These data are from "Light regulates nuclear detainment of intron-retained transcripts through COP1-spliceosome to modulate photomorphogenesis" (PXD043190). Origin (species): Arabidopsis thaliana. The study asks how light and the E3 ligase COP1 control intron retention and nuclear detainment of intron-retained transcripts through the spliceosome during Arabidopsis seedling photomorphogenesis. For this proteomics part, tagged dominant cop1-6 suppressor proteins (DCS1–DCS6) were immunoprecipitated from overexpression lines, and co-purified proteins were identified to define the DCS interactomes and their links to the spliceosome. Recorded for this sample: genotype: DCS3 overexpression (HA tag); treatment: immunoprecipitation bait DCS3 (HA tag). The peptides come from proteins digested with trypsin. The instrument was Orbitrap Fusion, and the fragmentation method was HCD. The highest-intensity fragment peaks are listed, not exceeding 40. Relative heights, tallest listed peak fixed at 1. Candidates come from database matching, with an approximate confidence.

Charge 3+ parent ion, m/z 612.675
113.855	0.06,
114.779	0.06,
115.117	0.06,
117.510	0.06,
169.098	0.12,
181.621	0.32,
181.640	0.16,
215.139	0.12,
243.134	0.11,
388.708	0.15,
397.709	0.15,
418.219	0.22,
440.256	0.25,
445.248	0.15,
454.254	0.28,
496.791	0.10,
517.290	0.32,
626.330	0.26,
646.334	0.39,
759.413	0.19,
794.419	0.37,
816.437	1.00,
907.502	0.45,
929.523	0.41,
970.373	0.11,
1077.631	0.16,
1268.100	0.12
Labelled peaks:
- 169.098: int. PA
- 215.139: int. LE-CO
- 243.134: int. LE
- 388.708: b7-H2O 2+
- 397.709: b7 2+
- 418.219: y3
- 445.248: b8-H2O 2+
- 454.254: b8 2+
- 517.290: y4
- 626.330: b5
- 646.334: y5
- 759.413: y6
- 794.419: b7
- 816.437: y7
- 907.502: b8
- 929.523: y8
Call: EKRPDPAILGLEVWGR (0.99)
Modifications: none
Elemental formula: C83H134N24O23
Theoretical neutral mass: 1835.0054 Da
Bonds covered: 8 of 15
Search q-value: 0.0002
Precursor neutral mass: 1835.003 Da
Residues whose order the peaks leave open: E1-D5, P6-A7, W14-R16